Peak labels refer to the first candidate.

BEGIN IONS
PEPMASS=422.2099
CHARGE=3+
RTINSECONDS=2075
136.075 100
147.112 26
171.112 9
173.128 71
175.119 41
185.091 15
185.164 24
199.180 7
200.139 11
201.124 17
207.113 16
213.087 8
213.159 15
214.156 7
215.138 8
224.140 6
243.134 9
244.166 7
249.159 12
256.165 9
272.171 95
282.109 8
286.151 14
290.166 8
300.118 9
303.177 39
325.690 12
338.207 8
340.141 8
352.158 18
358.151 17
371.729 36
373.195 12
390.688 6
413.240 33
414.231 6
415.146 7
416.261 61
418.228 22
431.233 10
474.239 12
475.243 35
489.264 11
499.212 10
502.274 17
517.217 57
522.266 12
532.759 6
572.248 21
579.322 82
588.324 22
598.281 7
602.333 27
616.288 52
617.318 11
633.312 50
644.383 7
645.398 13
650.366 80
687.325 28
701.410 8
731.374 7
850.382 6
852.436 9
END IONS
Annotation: a2 at 173.13, y1 at 175.12, b2 at 201.12, y5^2 at 325.69, y8^2 at 475.24, y9^2 at 532.76, y5 at 650.37, y7 at 852.44
Candidates, best first: {"TVDPSDPQHLR": "75%", "EMAQRAFQQR": "10%"}
Another sequence also explains some of the peaks.
Observed mass: 1263.608 Da

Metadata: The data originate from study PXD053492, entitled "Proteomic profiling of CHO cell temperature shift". organism=Cricetulus griseus. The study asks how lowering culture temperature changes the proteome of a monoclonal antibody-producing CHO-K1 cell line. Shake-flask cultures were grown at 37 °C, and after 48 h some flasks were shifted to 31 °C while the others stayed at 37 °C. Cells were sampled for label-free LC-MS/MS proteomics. Conditions of this sample: strain: CHO-K1 (monoclonal antibody producing); material: cells; medium: SFM-II; treatment: temperature shift to 31 °C. The digest was prepared with trypsin. Peptides were fragmented with HCD and the spectra were recorded on Orbitrap Eclipse.